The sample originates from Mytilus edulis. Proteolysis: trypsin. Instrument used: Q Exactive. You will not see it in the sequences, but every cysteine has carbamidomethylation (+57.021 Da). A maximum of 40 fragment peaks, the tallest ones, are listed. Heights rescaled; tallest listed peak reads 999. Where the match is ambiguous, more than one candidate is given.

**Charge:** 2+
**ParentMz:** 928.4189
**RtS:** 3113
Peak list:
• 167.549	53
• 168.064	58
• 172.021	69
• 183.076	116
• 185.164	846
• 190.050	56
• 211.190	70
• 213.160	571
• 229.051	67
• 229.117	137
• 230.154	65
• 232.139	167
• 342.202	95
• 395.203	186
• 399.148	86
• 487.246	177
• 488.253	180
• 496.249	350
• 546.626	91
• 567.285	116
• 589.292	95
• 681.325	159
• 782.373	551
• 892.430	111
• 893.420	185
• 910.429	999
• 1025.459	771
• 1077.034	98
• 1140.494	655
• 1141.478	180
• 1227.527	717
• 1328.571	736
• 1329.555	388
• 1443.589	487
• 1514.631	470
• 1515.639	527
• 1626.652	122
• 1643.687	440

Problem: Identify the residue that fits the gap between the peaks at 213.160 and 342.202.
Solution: The spacing of 129.042 matches glutamate (E), whose residue mass is 129.043.

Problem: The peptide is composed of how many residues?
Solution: A total of 17 residues.

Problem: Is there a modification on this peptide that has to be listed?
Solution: No modification to report.

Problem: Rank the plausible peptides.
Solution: IVEADTSDDQTNATYGR (prob. 99%)

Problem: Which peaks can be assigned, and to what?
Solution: 185.164 (a2), 213.160 (b2), 229.117 (internal-VE), 232.139 (y2), 342.202 (b3), 395.203 (y3), 496.249 (y4), 567.285 (y5), 681.325 (y6), 782.373 (y7), 892.430 (y8-H2O), 893.420 (y8-NH3), 910.429 (y8), 1025.459 (y9), 1140.494 (y10), 1227.527 (y11), 1328.571 (y12), 1443.589 (y13), 1514.631 (y14), 1515.639 (y14 13C), 1626.652 (y15-NH3), 1643.687 (y15)

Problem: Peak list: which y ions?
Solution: y2, y3, y4, y5, y6, y7, y8, y9, y10, y11, y12, y13, y14 and y15.

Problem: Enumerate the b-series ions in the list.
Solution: b2 and b3.